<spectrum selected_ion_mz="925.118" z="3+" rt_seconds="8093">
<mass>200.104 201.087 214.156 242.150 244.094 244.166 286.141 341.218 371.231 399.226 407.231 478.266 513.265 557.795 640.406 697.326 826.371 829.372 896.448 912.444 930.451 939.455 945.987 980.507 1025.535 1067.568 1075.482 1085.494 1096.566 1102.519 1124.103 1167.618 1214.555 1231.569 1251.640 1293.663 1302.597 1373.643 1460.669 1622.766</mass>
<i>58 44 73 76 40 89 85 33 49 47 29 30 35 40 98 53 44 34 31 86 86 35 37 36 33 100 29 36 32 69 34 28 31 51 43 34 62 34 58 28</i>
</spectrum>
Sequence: QIVTATGDGSIAAQSAAEYIEHLNDQA [0.90]
Molecular formula: C117H185N33O45
Explained intensity: 51%
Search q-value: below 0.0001
Organism: Staphylococcus aureus
Precursor neutral mass: 2772.332 Da
Order not fixed by the main ion series: Q1-I2, T4-S10, I11-Q14, H22-A27
Marked peaks: y2-18 (200.104), y2-17 (201.087), a2 (214.156), b2 (242.150), int(DQ) (244.094), b3 (341.218), y6 (697.326), y7 (826.371), b10-18 (912.444), b10 (930.451), y8 (939.455), b11-18 (1025.535), y9-17 (1085.494), b12-18 (1096.566), y9 (1102.519), y10 (1231.569), y11 (1302.597), y12 (1373.643), y13 (1460.669)
Likely co-fragmented peptide: VADIKIPTSEIKNITQDQDIHAVPK (3+, m/z 925.18): y2 (244.166), b3 (286.141), b4 (399.226), b6 (640.406), y11 (1251.640)

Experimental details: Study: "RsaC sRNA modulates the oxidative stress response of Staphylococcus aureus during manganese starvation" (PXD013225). The biological source of the sample is Staphylococcus aureus. Proteolysis was carried out with trypsin.